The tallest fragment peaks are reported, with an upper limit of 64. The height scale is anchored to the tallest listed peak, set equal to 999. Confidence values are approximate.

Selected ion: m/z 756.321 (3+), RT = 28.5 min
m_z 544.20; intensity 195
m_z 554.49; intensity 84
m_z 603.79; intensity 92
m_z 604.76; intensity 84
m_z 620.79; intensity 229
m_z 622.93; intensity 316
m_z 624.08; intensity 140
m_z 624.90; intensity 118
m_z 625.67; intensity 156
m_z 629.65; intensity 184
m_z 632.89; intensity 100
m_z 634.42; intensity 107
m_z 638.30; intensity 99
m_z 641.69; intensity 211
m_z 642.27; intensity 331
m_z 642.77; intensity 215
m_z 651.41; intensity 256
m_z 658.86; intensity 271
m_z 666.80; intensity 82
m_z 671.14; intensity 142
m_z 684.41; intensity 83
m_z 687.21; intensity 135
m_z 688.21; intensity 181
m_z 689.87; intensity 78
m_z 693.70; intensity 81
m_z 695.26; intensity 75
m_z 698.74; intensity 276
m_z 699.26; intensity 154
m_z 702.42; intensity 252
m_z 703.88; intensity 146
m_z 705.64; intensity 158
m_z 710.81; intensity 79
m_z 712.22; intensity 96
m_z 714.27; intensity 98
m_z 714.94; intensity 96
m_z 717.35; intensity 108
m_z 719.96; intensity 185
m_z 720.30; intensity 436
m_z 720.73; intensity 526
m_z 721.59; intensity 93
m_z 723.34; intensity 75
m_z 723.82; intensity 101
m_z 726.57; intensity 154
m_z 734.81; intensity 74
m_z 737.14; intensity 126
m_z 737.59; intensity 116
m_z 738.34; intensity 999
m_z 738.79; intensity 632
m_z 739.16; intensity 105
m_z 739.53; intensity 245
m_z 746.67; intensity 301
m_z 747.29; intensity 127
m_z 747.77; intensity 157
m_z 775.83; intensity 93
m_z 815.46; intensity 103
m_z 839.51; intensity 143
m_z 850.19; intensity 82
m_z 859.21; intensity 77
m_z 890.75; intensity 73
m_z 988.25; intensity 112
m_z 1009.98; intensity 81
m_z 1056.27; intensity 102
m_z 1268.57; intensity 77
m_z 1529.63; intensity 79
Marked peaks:
- 554.49: y4
- 641.69: y5
- 738.34: y6
- 839.51: y7
- 544.20: y9²⁺
- 988.25: y17²⁺
- 702.42: y18³⁺
- 734.81: b6
- 1268.57: b11
- 714.94: b12²⁺
- 1529.63: b13
- 698.74: b18³⁺
- 720.73: y6-H2O
- 629.65: b5-H2O
- 721.59: y6-H2O isotope
Best candidate: YETRPSC[Carbamidomethyl]DGDSC[Carbamidomethyl]TPSEHLR (99%)
Molecular formula: C90H139N29O36S2
Calculated monoisotopic mass: 2265.9379 Da
Matched intensity: 31%
Backbone bonds with an ion: 10 of 18
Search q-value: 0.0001

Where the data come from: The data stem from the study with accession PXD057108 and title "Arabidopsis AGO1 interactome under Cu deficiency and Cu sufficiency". This one is from Arabidopsis thaliana. Sample conditions: strain: Col-0; material: seedlings; time: 12 days growth; extract: Strep-Tactin affinity purification of TST-AGO1 complexes. Protein digestion was performed with trypsin. Note that the data were acquired on Orbitrap Fusion with CID fragmentation. Expect fragment mass errors of up to 0.5 m/z.